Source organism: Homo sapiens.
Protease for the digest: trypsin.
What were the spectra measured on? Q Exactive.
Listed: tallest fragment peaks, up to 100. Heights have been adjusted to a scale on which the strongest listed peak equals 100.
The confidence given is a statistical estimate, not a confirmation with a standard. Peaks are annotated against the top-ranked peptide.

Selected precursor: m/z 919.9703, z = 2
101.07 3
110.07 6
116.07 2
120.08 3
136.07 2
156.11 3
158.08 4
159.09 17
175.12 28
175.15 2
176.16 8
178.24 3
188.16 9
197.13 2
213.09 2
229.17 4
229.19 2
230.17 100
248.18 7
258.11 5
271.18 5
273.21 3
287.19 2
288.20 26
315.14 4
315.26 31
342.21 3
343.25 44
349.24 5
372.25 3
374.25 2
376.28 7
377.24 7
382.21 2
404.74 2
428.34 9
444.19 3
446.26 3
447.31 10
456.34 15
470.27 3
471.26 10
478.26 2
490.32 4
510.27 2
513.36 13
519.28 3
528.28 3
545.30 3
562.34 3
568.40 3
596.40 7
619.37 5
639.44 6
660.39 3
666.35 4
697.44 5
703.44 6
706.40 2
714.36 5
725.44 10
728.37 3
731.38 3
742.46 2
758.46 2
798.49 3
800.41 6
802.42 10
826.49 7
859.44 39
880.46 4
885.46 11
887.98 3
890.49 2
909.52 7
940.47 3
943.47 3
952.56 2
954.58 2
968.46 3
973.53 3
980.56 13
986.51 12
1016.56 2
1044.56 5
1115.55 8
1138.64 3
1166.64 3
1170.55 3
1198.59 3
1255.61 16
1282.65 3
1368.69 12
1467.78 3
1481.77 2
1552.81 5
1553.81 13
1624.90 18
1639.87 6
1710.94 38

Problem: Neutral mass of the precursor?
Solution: Using (m/z − 1.00728) × 2, the mass is 1837.926 Da.

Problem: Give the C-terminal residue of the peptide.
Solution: Arginine [R].

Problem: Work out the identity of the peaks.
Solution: cleaved tag (230.17) | b1+ (343.25) | a1+ (315.26) | y1+ (175.12) | y2+ (288.20) | imm W (159.09) | b2+ (456.34) | b3+ (513.36) | y8-CH4SO+ (986.51) | y7-CH4SO+ (885.46) | b5-CH4SO+ (725.44) | y6+ (802.42) | a2+ (428.34) | y9-CH4SO+ (1115.55) | b6-CH4SO+ (826.49) | b4-CH4SO+ (596.40) | y2-NH3+ (271.18) | y5-NH3+ (714.36) | b8-CH4SO+ (1044.56) | b4+ (660.39) | y5+ (731.38) | b7-CH4SO+ (973.53) | y4+ (545.30) | y4-NH3+ (528.28) | internal-WQE (444.19) | b6+ (890.49)

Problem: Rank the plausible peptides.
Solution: (+229.16)-LLGM(+15.99)ETM(+15.99)AWQEIR
Chance of being right: 0.99

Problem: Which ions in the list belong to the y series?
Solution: y1, y2, y4, y5 and y6.